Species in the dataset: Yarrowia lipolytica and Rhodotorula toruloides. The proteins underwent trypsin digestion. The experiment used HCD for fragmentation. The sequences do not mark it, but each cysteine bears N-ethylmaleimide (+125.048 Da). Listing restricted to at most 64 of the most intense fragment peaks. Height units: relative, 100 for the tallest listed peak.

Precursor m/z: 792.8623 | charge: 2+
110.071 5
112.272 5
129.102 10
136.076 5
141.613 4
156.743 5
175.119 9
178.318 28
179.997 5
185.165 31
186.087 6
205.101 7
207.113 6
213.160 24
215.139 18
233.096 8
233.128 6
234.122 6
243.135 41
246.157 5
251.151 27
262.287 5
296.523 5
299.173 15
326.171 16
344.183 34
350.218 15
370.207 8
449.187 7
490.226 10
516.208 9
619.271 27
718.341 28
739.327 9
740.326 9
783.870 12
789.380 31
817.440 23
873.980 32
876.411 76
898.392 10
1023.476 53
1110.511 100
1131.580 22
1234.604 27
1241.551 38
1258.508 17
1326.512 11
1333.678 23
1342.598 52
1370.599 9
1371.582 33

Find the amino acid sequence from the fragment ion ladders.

Taking the precursor at m/z 792.8623 with its charge of 2+, we get a neutral mass of 1583.710 Da.

Start at 19.018 (water plus a proton) and follow the y series from the C-terminus:
y1 175.119: +156.101 = R
y2 246.157: +71.038 = A
y4 490.226: +244.069 = a gap, perhaps D + E, or M(+15.99) + P
y5 619.271: +129.045 = E
y6 718.341: +99.070 = V
y7 789.380: +71.039 = A
y8 876.411: +87.031 = S
y9 1023.476: +147.065 = F
y10 1110.511: +87.035 = S
y11 1241.551: +131.040 = M
y12 1342.598: +101.047 = T
Delta mass, final y ion to intact peptide (MH+): 242.12 = a gap, perhaps E + L/I, or K + N, or N + Q

b series, N-terminal end first, starting from the mass of a proton (1.007):
b2 243.135: +242.128 = a gap, perhaps E + L/I, or K + N
b3 344.183: +101.048 = T

Partial sequence: [242.128 Da]TMSFSAVE[244.069 Da]AR.

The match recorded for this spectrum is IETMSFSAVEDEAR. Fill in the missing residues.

IE accounts for the 242.128 gap (calc. 242.127).
DE accounts for the 244.069 gap (calc. 244.070).
The whole peptide comes to 1583.714 Da, against 1583.710 measured.

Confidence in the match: 99%
Interpreted peaks:
  175.119 y1
  205.101 int TM-CO
  215.139 a2
  233.096 int TM
  243.135 b2
  246.157 y2
  326.171 b3-H2O
  344.183 b3
  490.226 y4
  619.271 y5
  718.341 y6
  783.870 precursor-H2O^2
  789.380 y7
  876.411 y8
  1023.476 y9
  1110.511 y10
  1241.551 y11
  1342.598 y12